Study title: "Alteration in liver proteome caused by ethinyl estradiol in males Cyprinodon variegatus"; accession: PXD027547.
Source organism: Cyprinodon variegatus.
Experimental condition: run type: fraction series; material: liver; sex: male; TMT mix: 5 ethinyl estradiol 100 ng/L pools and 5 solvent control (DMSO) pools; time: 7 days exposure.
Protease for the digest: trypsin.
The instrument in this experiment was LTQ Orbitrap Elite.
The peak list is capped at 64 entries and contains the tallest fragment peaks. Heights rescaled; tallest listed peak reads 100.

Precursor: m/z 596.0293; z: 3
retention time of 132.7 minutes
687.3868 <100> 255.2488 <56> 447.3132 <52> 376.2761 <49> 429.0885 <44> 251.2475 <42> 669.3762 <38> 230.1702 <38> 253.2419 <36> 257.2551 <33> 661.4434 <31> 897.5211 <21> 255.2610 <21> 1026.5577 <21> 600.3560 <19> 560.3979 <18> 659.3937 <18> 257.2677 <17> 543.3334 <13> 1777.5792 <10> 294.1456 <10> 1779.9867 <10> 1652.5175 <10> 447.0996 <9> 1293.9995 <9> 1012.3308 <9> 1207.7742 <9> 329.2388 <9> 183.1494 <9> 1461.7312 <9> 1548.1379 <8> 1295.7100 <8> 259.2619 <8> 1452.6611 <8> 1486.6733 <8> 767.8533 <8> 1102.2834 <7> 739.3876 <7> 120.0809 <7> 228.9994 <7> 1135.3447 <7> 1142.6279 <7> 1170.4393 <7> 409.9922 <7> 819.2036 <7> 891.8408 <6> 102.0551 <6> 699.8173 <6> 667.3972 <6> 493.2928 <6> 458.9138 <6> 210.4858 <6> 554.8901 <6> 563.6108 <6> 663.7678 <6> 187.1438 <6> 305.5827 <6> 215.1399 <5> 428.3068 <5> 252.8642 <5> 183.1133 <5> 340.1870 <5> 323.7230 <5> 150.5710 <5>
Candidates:
1. [+229.1629]-VVDGSPIEVTLAK[+229.1629]: 0.99
Monoisotopic mass: 1785.0653 Da | Mass error: +0.4 ppm | Explained intensity: 45% | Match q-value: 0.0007 | Taxon: Cyprinodon variegatus | Observed mass: 1785.066 Da | Residues whose order the peaks leave open: P6-I7
Fragment matches: E immonium at 102.06 | tag ion at 230.17 | b1 at 329.24 | internal PIE at 340.19 | y1 at 376.28 | b2 at 428.31 | y2 at 447.31 | b3 at 543.33 | y3 at 560.40 | b4 at 600.36 | a5 at 659.39 | y4 at 661.44 | b5-H2O at 669.38 | b5 at 687.39 | b7 at 897.52 | b8 at 1026.56